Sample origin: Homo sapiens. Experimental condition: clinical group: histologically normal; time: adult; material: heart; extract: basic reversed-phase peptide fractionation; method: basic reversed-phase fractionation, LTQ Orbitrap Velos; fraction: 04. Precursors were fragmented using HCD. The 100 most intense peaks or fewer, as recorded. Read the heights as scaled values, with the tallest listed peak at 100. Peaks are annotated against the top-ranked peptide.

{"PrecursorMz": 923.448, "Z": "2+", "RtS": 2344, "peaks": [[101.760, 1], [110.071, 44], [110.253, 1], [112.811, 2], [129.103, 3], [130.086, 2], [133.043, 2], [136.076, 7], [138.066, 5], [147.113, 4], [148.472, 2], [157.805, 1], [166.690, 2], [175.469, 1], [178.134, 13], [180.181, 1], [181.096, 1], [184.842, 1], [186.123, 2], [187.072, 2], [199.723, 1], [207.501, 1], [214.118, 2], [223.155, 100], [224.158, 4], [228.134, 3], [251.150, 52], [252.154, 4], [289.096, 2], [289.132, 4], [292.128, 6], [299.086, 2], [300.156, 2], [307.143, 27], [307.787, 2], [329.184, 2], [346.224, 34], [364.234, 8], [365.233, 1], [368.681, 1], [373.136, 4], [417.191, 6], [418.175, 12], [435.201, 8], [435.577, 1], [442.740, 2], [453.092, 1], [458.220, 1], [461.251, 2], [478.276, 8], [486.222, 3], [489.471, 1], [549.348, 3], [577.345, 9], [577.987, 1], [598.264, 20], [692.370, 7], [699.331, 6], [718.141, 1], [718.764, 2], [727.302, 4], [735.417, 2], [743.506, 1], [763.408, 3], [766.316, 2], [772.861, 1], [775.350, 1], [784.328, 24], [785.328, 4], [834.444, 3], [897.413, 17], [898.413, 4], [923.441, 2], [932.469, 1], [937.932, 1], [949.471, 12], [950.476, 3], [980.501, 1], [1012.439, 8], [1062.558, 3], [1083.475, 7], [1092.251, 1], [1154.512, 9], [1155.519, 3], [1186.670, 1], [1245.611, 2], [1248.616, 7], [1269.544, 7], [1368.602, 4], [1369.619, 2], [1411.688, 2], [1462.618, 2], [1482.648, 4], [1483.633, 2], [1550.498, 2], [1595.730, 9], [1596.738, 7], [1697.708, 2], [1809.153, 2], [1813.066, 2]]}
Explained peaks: 147.11 y1+ +K, 307.14 y2+ +C[Carbamidomethyl], 435.20 y3+ +Q, 598.26 y4+ +Y, 727.30 y5+ +E, 784.33 y6+ +G, 897.41 y7+ +I, 1012.44 y8+ +D, 1083.48 y9+ +A, 1154.51 y10+ +A, 1269.54 y11+ +D, 1368.60 y12+ +V, 1482.65 y13+ +N, 1595.73 y14+ +L, 251.15 b2+ +HI, 364.23 b3+ +L, 478.28 b4+ +N, 577.35 b5+ +V, 692.37 b6+ +D, 763.41 b7+ +A, 834.44 b8+ +A, 949.47 b9+ +D, 1062.56 b10+ +I, 1248.62 b12+ +GE, 1411.69 b13+ +Y, 129.10 y1-H2O+, 130.09 y1-NH3+, 289.13 y2-H2O+, 417.19 y3-H2O+, 418.18 y3-NH3+, 766.32 y6-H2O+, 346.22 b3-H2O+, 461.25 b4-NH3+, 223.16 a2+, 549.35 a5+, 735.42 a7+, 923.44 parent++, 186.12 internal NV-CO, 187.07 internal DA, 214.12 internal NV, 228.13 internal LN, 289.10 internal QC[Carbamidomethyl], 292.13 internal YQ, 300.16 internal ADI, 373.14 internal DAAD, 110.07 imm(H), 133.04 imm(C(cam)), 136.08 imm(Y), 224.16 a2+ isotope, 252.15 b2+ isotope, 785.33 y6+ isotope, 898.41 y7+ isotope, 950.48 b9+ isotope, 1155.52 y10+ isotope, 1596.74 y14+ isotope
Proposed peptide: HILNVDAADIGEYQC[Carbamidomethyl]K
P(correct): 99%
Could also be: none
Modified residues: carbamidomethylation on C15 | Elemental formula: C79H124N22O27S | Bond coverage: 14 of 15 | From protein: Titin (TTN, Q8WZ42) | Species: Homo sapiens | Measured neutral mass: 1844.881 Da | Residues the ladder does not order: H1-I2